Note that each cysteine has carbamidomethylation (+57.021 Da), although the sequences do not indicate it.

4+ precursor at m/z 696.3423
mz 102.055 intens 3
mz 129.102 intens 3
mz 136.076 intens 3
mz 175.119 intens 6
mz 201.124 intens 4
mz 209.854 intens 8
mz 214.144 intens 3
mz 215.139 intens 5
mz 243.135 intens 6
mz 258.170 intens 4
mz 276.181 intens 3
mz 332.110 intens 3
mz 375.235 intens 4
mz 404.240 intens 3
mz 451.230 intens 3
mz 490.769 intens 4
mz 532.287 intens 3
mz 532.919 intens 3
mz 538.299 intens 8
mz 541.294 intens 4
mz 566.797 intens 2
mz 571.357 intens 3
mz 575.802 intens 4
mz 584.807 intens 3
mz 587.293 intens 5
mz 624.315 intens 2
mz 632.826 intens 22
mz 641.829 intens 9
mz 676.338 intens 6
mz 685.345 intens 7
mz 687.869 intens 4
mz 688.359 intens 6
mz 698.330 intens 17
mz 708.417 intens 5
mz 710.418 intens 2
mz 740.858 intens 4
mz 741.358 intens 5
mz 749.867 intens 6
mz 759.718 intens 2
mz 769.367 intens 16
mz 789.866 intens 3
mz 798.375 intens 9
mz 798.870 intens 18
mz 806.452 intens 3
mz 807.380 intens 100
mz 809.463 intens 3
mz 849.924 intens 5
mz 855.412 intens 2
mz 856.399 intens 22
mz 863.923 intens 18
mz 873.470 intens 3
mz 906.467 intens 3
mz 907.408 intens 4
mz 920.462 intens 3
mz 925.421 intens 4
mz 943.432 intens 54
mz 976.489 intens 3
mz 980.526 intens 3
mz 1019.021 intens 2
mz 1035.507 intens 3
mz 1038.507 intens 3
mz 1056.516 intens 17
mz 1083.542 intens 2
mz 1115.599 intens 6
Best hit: RLLTSHTGNTSNSEDILSSACYTVR
Match probability: 99%
Competing matches: n/a
Molecular formula: C114H188N36O43S | Error: +1.8 ppm | Intensity explained: 81% | Taxon: Homo sapiens | Precursor neutral mass: 2781.340 Da | Order not shown by the fragments: R1-S5, G8-N9, T23-V24
Fragment matches:
imm(E): 102.055
imm(Y): 136.076
y1: 175.119
internal LS: 201.124
internal LT: 215.139
internal SED: 332.110
y3: 375.235
b9²⁺: 490.769
b10-H2O²⁺: 532.287
y4: 538.299
b10²⁺: 541.294
b5: 571.357
b11-H2O²⁺: 575.802
b11²⁺: 584.807
b12-H2O²⁺: 632.826
b12²⁺: 641.829
b13-H2O²⁺: 676.338
b13²⁺: 685.345
y5: 698.330
b6: 708.417
b14-H2O²⁺: 740.858
b14-NH3²⁺: 741.358
b14²⁺: 749.867
y6: 769.367
b15-H2O²⁺: 798.375
b15-NH3²⁺: 798.870
b15²⁺: 807.380
b7: 809.463
b16-NH3²⁺: 855.412
y7: 856.399
b16²⁺: 863.923
b17²⁺: 920.462
y8-H2O: 925.421
y8: 943.432
b9: 980.526
y9-H2O: 1038.507
y9: 1056.516

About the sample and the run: The sample is from Homo sapiens. Experimental condition: material: stimulated saliva; extract: LysC and trypsin digest; method: nano-LC C18 reversed phase, Q Exactive HF, top12 DDA HCD. Fragmentation was carried out by HCD.